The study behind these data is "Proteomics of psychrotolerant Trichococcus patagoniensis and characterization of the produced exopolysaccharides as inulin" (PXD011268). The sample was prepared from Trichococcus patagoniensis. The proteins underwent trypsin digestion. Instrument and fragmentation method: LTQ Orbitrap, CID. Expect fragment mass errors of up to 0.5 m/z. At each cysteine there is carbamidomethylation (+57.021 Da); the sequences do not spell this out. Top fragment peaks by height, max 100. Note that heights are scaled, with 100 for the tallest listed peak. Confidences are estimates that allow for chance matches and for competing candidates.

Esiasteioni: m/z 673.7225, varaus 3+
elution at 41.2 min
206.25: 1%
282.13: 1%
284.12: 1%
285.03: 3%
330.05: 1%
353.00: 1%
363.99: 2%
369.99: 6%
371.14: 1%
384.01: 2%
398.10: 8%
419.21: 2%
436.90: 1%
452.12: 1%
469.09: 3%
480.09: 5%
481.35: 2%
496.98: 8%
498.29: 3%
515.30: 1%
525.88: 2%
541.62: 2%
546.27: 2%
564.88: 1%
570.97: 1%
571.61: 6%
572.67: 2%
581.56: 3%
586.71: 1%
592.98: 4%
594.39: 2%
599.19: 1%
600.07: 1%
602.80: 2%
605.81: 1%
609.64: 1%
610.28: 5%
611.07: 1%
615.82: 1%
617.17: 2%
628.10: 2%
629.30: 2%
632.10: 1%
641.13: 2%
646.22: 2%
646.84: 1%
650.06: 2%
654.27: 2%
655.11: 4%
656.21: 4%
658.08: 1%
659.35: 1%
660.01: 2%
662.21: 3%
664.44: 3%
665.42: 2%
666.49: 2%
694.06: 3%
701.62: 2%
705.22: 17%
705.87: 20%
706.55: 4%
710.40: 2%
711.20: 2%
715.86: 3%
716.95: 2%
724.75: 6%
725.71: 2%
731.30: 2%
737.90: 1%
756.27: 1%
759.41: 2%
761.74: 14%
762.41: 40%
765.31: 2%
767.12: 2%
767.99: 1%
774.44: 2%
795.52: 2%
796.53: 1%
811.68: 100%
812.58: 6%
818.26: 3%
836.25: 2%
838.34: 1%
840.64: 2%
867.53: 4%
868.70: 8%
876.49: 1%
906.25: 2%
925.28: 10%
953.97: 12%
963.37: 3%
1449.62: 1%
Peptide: IGNIVIGYTFDRVPVTVR, probability 90%
Modified residues: none | Molecular formula: C93H151N25O25 | Precursor error: +7.1 ppm | Explained intensity: 50% | Cleavages seen: 7 of 17 | Taxon: Trichococcus patagoniensis | Precursor neutral mass: 2018.146 Da | Order not fixed by the main ion series: G7-V13, P14-R18
Fragment matches: y14++ at 811.68, y13++ at 762.41, y12++ at 705.87, y17++ at 953.97, y16++ at 925.28, b4 at 398.10, b13++ at 724.75, b6 at 610.28, b5-NH3 at 480.09, b3 at 285.03, b13-H2O++ at 715.86